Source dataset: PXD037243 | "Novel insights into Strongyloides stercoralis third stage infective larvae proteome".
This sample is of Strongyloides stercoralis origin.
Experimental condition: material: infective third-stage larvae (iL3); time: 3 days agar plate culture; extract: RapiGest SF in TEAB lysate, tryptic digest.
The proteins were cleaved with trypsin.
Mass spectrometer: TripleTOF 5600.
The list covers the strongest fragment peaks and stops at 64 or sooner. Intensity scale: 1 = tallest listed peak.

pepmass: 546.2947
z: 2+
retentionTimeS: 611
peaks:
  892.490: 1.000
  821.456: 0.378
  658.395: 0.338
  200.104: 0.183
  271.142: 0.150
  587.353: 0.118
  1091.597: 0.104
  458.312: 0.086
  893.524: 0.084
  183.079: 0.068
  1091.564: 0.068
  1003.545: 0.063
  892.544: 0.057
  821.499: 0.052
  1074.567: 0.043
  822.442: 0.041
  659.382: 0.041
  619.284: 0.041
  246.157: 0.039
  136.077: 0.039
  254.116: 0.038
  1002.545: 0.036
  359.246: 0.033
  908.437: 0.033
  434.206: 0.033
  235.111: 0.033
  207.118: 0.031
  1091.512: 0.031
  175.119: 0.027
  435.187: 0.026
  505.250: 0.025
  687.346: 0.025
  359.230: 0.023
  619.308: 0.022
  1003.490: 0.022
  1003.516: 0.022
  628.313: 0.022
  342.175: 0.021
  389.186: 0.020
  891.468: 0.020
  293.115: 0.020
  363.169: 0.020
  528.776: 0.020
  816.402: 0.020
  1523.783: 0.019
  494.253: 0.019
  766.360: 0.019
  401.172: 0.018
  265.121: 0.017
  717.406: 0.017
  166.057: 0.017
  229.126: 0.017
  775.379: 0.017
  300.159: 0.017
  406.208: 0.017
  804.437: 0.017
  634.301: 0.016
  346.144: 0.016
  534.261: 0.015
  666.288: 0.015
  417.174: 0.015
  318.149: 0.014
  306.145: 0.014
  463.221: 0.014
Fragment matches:
136.077: imm(Y)
175.119: y(1)
183.079: b(2)-NH3
200.104: b(2)
229.126: y(2)-NH3
235.111: AY internal
246.157: y(2)
254.116: b(3)-NH3
271.142: b(3)
300.159: AEV internal
306.145: AYA internal
359.246: y(3)
363.169: QAY internal
406.208: a(4)
417.174: b(4)-NH3
434.206: b(4)
435.187: AYAE internal
458.312: y(4)
463.221: YAEV internal
505.250: b(5)
587.353: y(5)
658.395: y(6)
804.437: y(7)-NH3
821.456: y(7)
892.490: y(8)
1002.545: y(9)-H2O
1003.516: y(9)-NH3
1091.597: precursor
Candidate: AQAYAEVIAR (confidence 99%)
Molecular formula: C48H78N14O15; Intensity explained: 74%; Cleavages seen: 8 of 9; Stretches of unproven order: A1-Q2